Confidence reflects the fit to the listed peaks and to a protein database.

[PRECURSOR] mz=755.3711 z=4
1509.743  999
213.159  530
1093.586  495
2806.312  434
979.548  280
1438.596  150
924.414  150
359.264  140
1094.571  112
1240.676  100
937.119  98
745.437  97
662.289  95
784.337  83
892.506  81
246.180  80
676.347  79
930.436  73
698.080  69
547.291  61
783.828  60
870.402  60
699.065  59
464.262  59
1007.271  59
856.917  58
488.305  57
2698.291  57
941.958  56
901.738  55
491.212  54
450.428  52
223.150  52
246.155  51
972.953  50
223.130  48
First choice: VIPTHKNC(+57.02)GEGLNDDQFNSFEKELVK - 90%
Modifications: carbamidomethylation on C8; Chemical formula: C131H204N36O44S; Calculated monoisotopic mass: 3017.4553 Da; Bonds covered: 11 of 25; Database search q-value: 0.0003; Source protein: Uncharacterized protein (NVIE_2798, A0A060HUA5); Position in protein: 21-46; Taxon: Nitrososphaera viennensis; Observed mass: 3017.455 Da; Residues the ladder does not order: V1-I2, P3-E10, G11-L12, N13-Q16, E21-K22, V25-K26
Interpreted peaks:
ion	m/z
b2	213.16
y2	246.18
y3	359.26
int PTHK	464.26
y4	488.31
y9^2+	547.29
y11-NH3^2+	676.35
y6	745.44
y14^2+	856.92
y7	892.51
y16^2+	941.96
y8	979.55
y9	1093.59
y10	1240.68
y24	2806.31

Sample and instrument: Taxon: Nitrososphaera viennensis EN76. The sample: strain: EN76; material: cells; treatment: copper limitation (TETA chelator); time: 13 days; extract: TRIzol protein extract. Protease used: trypsin. Spectra from Q Exactive Plus. The peak lists were processed by MaxQuant, which moves fragments of known charge to their 1+ m/z.